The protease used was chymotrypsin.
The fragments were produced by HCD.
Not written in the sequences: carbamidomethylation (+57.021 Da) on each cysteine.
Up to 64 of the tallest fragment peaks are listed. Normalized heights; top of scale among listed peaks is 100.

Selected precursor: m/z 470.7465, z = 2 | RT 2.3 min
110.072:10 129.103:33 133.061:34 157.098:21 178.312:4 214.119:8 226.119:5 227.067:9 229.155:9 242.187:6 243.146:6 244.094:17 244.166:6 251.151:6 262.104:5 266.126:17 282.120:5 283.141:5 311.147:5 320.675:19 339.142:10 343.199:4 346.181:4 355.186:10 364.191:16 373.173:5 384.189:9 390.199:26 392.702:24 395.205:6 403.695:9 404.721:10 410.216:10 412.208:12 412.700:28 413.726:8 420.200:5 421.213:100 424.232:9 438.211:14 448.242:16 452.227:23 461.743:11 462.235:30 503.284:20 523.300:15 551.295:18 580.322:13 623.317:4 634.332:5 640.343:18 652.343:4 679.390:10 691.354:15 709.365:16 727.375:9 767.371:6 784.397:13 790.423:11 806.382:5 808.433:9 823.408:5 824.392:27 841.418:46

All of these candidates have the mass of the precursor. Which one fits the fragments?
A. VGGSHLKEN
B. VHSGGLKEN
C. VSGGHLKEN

It is A, VGGSHLKEN.

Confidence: almost certain, 99%
Annotation: [(133.06, "y_1+"), (262.10, "y_2+"), (390.20, "y_3+"), (503.28, "y_4+"), (640.34, "y_5+"), (320.68, "y_5++"), (727.38, "y_6+"), (364.19, "y_6++"), (784.40, "y_7+"), (392.70, "y_7++"), (841.42, "y_8+"), (421.21, "y_8++"), (157.10, "b_2+"), (214.12, "b_3+"), (438.21, "b_5+"), (551.30, "b_6+"), (679.39, "b_7+"), (808.43, "b_8+"), (404.72, "b_8++"), (244.09, "y_2-H2O+"), (373.17, "y_3-NH3+"), (623.32, "y_5-NH3+"), (709.37, "y_6-H2O+"), (355.19, "y_6-H2O++"), (767.37, "y_7-NH3+"), (384.19, "y_7-NH3++"), (823.41, "y_8-H2O+"), (824.39, "y_8-NH3+"), (412.21, "y_8-H2O++"), (412.70, "y_8-NH3++"), (283.14, "b_4-H2O+"), (420.20, "b_5-H2O+"), (790.42, "b_8-H2O+"), (129.10, "a_2+"), (410.22, "a_5+"), (523.30, "a_6+"), (461.74, "precursor-H2O++"), (462.24, "precursor-NH3++"), (242.19, "int. LK"), (251.15, "int. HL"), (282.12, "int. GSH"), (339.14, "int. GGSH"), (395.21, "int. GSHL"), (110.07, "immonium H")]